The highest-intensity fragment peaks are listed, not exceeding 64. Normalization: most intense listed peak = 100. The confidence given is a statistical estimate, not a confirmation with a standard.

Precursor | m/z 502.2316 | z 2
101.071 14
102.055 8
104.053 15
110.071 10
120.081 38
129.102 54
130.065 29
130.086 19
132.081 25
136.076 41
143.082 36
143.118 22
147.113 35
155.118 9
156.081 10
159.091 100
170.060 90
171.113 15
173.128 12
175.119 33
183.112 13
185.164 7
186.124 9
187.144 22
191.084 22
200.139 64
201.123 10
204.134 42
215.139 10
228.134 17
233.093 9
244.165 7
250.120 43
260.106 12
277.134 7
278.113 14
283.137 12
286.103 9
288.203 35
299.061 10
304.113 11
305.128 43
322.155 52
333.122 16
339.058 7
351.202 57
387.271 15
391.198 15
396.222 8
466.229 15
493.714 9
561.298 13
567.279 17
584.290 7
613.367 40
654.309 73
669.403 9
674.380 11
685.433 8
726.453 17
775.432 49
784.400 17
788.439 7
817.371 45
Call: WYSTDFGK - very high, 99%
Modifications: none
Chemical formula: C48H62N10O14
Theoretical neutral mass: 1002.4447 Da
Error: +3.9 ppm
Share of listed intensity explained: 40%
Bonds covered: 7 of 7
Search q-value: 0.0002
From protein: Uncharacterized protein (AXG93_2265s1120, A0A176WDM4)
Position in protein: 692-699
Order taken from the database: none
Assignments:
101.071 14 ?
102.055 8 ?
104.053 15 ?
110.071 10 ?
120.081 38 imm(F)
129.102 54 y1-H2O
130.065 29 ?
130.086 19 y1-NH3
132.081 25 ?
136.076 41 imm(Y)
143.082 36 ?
143.118 22 ?
147.113 35 y1
155.118 9 ?
156.081 10 ?
159.091 100 imm(W)
170.060 90 ?
171.113 15 ?
173.128 12 ?
175.119 33 ?
183.112 13 ?
185.164 7 ?
186.124 9 y2-H2O
187.144 22 ?
191.084 22 ?
200.139 64 ?
201.123 10 ?
204.134 42 y2
215.139 10 ?
228.134 17 ?
233.093 9 ?
244.165 7 ?
250.120 43 ?
260.106 12 ?
277.134 7 ?
278.113 14 ?
283.137 12 ?
286.103 9 internal STD-H2O
288.203 35 ?
299.061 10 ?
304.113 11 internal STD
305.128 43 ?
322.155 52 a2
333.122 16 ?
339.058 7 ?
351.202 57 y3
387.271 15 ?
391.198 15 ?
396.222 8 ?
466.229 15 y4
493.714 9 parent-NH3^2
561.298 13 ?
567.279 17 y5
584.290 7 ?
613.367 40 ?
654.309 73 y6
669.403 9 ?
674.380 11 ?
685.433 8 ?
726.453 17 ?
775.432 49 ?
784.400 17 ?
788.439 7 ?
817.371 45 y7

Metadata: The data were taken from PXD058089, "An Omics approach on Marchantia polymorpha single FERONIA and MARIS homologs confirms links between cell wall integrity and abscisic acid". The sample analysed here came from Marchantia polymorpha. The sample: run type: fraction series; material: thallus with rhizoids; pooled conditions: Tak-1, Tak-2, Mpfer-1, Mpmri-1; extract: strong cation exchange fractionation; fraction: SCX fraction 7. The peptides result from digestion with trypsin. Recorded with HCD fragmentation (instrument: Q Exactive Plus).